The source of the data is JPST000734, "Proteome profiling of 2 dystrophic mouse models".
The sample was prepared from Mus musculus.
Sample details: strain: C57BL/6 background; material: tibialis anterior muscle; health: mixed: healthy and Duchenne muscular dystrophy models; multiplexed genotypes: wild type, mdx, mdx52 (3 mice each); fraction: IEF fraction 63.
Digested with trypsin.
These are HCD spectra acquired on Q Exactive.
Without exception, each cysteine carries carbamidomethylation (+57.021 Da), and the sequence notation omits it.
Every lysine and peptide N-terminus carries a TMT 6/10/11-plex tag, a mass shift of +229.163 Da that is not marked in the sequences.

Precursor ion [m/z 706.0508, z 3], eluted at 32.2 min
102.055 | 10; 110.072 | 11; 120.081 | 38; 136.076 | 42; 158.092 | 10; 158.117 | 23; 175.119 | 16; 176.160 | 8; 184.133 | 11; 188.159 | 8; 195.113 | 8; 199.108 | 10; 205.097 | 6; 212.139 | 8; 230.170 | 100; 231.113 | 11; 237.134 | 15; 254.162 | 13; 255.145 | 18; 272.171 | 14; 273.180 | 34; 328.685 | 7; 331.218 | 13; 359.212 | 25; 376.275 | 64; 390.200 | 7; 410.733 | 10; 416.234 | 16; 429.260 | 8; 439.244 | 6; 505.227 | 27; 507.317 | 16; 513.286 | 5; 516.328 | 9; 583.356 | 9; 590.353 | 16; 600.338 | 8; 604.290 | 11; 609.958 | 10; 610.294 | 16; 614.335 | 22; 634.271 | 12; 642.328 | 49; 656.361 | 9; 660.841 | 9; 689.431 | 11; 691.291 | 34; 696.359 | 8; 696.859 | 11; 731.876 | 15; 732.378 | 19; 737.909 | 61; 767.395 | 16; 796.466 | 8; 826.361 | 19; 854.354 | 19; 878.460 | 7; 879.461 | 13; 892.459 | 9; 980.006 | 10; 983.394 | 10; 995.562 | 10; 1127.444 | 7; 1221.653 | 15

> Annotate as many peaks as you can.
- 102.055: immonium E
- 158.092: y1-NH3
- 175.119: y1
- 230.170: cleaved tag
- 254.162: y2-H2O
- 255.145: y2-NH3
- 272.171: y2
- 331.218: a1
- 359.212: b1
- 416.234: b2
- 439.244: b6-H2O++
- 513.286: b3
- 583.356: y5
- 614.335: a4
- 642.328: b4
- 660.841: b11++
- 696.359: b12++
- 696.859: b12++ 13C
- 731.876: b13++
- 732.378: b13++ 13C
- 737.909: y15++
- 767.395: b14++
- 796.466: y8
- 878.460: b6-NH3
- 879.461: y18++
- 995.562: y11
- 1221.653: y13

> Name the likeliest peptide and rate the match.
EGPEPRPEGAAAAAPTLPR
Confidence in the match: high

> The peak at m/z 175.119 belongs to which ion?
m/z 175.119 is assigned as y1, that is, the last residue (R), charge 1+.

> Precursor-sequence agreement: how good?
+1.4 ppm, based on a calculated m/z of 706.0498.

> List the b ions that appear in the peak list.
b1, b2, b3, b4, b11, b12, b13 and b14.